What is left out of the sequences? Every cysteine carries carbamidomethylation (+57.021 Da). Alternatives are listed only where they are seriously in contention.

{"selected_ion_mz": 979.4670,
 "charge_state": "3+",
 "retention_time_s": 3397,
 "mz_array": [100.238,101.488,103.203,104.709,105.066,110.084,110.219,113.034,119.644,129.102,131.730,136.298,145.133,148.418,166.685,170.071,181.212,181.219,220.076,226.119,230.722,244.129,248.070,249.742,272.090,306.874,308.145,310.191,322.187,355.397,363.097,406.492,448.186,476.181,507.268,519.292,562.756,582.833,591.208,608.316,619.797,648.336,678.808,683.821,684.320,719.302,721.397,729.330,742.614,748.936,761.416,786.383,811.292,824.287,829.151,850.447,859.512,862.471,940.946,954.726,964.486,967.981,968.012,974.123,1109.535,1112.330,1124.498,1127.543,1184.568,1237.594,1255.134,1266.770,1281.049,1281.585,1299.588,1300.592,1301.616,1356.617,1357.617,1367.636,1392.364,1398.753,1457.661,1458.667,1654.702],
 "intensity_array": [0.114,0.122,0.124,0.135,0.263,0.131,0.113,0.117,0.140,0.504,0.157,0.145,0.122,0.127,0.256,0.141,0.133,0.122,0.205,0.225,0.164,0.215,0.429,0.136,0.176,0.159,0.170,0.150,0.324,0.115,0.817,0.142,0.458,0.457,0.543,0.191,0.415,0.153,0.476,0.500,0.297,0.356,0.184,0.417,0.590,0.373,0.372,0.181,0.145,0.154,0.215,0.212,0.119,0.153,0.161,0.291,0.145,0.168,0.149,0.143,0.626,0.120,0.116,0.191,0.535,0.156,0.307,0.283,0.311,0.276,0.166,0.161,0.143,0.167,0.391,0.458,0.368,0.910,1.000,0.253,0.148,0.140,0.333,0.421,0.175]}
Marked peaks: 322.19 [y2 +FR]; 507.27 [y4 +GQ]; 608.32 [y5 +T]; 721.40 [y6 +L]; 850.45 [y7 +E]; 964.49 [y8 +N]; 1127.54 [y9 +Y]; 1184.57 [y10 +G]; 1299.59 [y11 +N[Deamidated]]; 1356.62 [y12 +G]; 678.81 [y12^2+]; 1457.66 [y13 +T]; 729.33 [y13^2+]; 1109.54 [y20^2+]; 248.07 [b2 +SC]; 363.10 [b3 +D]; 476.18 [b4 +I]; 591.21 [b5 +D]; 719.30 [b6 +K]; 1124.50 [b10]; 562.76 [b10^2+]; 1237.59 [b11 +I]; 683.82 [b12^2+ +E]; 1281.59 [y11-18]; 220.08 [a2]; 448.19 [a4]; 244.13 [DK internal]; 519.29 [PPPNI internal]; 648.34 [PPPNIE internal]; 684.32 [b12^2+ isotope]; 1300.59 [y11 isotope]; 1357.62 [y12 isotope]; 1458.67 [y13 isotope]
Top hit: SCDIDKPPPNIELTGN[Deamidated]GYNELTGQFR
Certainty: confident
Chemical formula: C126H194N34O45S
Theoretical neutral mass: 2935.3658 Da
Precursor mass error: +4.5 ppm
Explained intensity: 61%
Cleavages seen: 19 of 25
Protein match: Complement component C7 (C7, P10643)
Residues: 127-152
Protein's organism: Homo sapiens
Order taken from the database: S1-C2, P7-N10, G23-Q24, F25-R26

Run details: The sample is from Homo sapiens. Conditions of this sample: clinical group: histologically normal; time: adult; material: kidney; extract: basic reversed-phase peptide fractionation; method: basic reversed-phase fractionation, LTQ Orbitrap Velos; fraction: 07. Fragmented using HCD.